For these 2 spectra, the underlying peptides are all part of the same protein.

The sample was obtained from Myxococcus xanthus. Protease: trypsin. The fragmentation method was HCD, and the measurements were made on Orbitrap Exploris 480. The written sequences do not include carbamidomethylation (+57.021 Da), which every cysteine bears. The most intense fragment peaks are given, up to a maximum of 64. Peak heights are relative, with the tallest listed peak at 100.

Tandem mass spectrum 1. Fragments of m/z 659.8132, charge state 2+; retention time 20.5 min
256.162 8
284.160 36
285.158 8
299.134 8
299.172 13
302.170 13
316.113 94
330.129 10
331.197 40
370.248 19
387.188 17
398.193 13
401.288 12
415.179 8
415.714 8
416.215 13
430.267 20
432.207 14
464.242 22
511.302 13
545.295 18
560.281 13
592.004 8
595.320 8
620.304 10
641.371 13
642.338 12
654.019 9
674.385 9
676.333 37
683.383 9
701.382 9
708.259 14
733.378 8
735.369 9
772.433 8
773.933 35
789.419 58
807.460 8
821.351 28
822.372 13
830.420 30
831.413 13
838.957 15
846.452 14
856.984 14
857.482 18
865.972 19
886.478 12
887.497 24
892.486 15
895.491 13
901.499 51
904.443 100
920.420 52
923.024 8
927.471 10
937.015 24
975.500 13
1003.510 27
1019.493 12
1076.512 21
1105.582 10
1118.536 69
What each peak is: 331.20: y3 | 430.27: y4 | 545.30: y5 | 676.33: y6 | 789.42: y7 | 904.44: y8 | 1003.51: y9 | 1118.54: y10 | 316.11: b3 | 415.18: b4 | 387.19: a4 | 284.16: int VSP | 330.13: int DVD
Top hit: AEDVDLMDVSPK [firm]

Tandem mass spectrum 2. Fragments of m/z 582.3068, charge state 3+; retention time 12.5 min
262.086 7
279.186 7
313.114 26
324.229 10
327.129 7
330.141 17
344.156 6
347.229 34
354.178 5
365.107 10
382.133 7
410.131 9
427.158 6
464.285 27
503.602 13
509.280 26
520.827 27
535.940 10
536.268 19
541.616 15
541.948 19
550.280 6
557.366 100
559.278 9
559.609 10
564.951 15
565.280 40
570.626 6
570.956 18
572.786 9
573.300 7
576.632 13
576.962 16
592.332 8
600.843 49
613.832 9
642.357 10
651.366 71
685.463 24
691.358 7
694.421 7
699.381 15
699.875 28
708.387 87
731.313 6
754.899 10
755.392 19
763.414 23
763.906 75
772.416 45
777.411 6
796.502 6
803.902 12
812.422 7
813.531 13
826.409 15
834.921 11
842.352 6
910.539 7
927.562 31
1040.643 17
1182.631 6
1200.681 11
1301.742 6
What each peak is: 347.23: y3 | 557.37: y5 | 279.19: y5^2+ | 685.46: y6 | 927.56: y8 | 464.29: y8^2+ | 1040.64: y9 | 520.83: y9^2+ | 1200.68: y10 | 600.84: y10^2+ | 651.37: y11^2+ | 708.39: y12^2+ | 772.42: y13^2+ | 330.14: b3 | 910.54: y8-17 | 592.33: y10-17^2+ | 642.36: y11-18^2+ | 699.38: y12-18^2+ | 699.88: y12-17^2+ | 763.41: y13-18^2+ | 763.91: y13-17^2+ | 313.11: b3-17 | 427.16: b4-17 | 576.63: p-17^3+ | 262.09: int TC | 324.23: int PII | 344.16: int QNT | 576.96: p-17^3+ M+1
Top hit: SNQNTCLNQKPIISK [firm]

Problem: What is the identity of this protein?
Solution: DNA-directed RNA polymerase subunit beta (rpoB, Q1D7U3).

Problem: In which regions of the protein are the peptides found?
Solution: AEDVDLMDVSPK (669-680), SNQNTCLNQKPIISK (782-796).

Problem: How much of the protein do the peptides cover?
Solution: covered=27; length=1408 residues; coverage=2%